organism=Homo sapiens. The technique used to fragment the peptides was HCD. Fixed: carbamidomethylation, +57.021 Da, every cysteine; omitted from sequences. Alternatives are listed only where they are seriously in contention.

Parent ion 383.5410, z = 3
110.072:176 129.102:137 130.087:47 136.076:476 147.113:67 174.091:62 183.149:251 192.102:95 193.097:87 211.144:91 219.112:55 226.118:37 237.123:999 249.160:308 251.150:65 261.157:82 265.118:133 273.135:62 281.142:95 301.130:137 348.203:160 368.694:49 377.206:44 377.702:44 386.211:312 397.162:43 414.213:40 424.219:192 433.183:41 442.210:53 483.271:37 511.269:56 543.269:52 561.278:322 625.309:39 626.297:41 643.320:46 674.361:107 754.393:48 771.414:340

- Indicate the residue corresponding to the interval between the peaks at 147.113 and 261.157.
  Gap of 114.044 observed, consistent with residue mass 114.043 for asparagine (N).

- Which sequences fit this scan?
  TYIPLHYNK
Posterior probability: 99%

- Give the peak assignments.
  110.072 imm(H), 129.102 y1-18, 130.087 y1-17, 136.076 imm(Y), 147.113 y1, 183.149 int. IP-28, 211.144 int. IP, 237.123 a2, 251.150 int. LH, 261.157 y2, 265.118 b2, 273.135 int. HY-28, 281.142 y4(2+), 301.130 int. HY, 348.203 int. PLH, 377.702 y6-17(2+), 386.211 y6(2+), 414.213 int. LHY, 424.219 y3, 511.269 int. PLHY, 543.269 y4-18, 561.278 y4, 625.309 int. PLHYN, 674.361 y5, 754.393 y6-17, 771.414 y6

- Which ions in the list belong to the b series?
  b2.

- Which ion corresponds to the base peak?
  Assignment for m/z 237.123: a2, i.e. the first 2 residues (TY), charge 1+, minus CO.

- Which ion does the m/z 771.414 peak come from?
  The peak at m/z 771.414 comes from y6, that is, the last 6 residues (PLHYNK), charge 1+.

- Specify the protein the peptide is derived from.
  Starch-binding domain-containing protein 1 (STBD1, O95210), residues 295 to 303.